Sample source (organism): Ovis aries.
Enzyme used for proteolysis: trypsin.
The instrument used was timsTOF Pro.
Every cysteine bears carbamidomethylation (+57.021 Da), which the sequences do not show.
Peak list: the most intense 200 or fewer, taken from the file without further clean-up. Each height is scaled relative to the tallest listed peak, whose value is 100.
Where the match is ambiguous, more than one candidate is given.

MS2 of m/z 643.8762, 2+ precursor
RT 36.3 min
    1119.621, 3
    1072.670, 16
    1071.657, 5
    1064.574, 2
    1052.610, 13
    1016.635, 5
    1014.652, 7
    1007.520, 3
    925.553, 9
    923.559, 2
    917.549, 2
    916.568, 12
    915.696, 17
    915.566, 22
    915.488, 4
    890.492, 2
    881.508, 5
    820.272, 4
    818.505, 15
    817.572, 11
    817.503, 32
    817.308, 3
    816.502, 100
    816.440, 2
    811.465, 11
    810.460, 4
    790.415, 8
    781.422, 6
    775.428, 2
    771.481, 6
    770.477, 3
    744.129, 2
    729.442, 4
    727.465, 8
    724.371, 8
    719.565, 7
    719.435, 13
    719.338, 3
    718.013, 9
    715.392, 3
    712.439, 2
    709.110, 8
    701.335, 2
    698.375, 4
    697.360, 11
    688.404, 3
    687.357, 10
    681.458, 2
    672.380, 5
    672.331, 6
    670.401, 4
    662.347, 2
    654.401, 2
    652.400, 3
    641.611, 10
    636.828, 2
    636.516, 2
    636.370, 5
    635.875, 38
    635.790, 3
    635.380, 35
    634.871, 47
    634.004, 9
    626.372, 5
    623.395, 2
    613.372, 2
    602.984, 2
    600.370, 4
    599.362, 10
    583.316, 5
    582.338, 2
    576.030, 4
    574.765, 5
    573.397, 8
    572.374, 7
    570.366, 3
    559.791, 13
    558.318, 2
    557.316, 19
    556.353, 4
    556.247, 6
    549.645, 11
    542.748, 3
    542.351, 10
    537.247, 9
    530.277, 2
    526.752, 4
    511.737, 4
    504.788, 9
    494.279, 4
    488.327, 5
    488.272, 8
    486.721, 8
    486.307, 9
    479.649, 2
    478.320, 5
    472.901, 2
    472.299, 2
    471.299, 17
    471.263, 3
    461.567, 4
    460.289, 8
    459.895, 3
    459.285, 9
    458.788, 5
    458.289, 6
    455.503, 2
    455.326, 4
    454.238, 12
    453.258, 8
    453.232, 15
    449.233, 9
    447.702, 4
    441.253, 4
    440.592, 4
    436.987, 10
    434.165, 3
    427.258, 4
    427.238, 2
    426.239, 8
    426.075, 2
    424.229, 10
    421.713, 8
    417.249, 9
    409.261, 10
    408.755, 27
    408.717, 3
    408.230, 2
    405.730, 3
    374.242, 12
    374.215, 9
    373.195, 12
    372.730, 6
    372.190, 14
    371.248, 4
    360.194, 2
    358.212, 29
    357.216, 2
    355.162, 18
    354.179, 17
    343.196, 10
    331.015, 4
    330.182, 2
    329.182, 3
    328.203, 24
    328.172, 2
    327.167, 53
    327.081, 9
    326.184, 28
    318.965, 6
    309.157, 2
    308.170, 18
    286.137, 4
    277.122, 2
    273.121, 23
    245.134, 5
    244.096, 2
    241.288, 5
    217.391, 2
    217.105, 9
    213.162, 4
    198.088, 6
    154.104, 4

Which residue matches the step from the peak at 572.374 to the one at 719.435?
Spacing 147.061 -> phenylalanine (F), residue mass 147.068.

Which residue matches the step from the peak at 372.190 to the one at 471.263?
They sit 99.073 apart, and that matches valine (V) (residue mass 99.068).

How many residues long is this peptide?
12 residues in total.

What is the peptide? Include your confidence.
- QSGVVPFIIQAK (confidence 99%)

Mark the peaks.
y7 816.502
p-H2O 2+ 634.871
y7 13C 817.503
int(PFI) 358.212
y7 2+ 408.755
b3 273.121
y8 915.566
b4-NH3 355.162
b4-H2O 354.179
int(PFII) 471.299
y7 13C2 818.505
b4 372.190
y6 719.435
y8 13C 916.568
b7-H2O 697.360
int(SGVV) 343.196
int(PFIIQ) 599.362
y4 459.285
y9 1014.652
y5 572.374
b2-H2O 198.088
y8 2+ 458.289
y10 1071.657
y8 2+ 13C 458.788
int(PFIIQ) 13C 600.370
b8-H2O 810.460
y3-NH3 329.182
b5 471.263
b7 715.392
int(PFII) 13C 472.299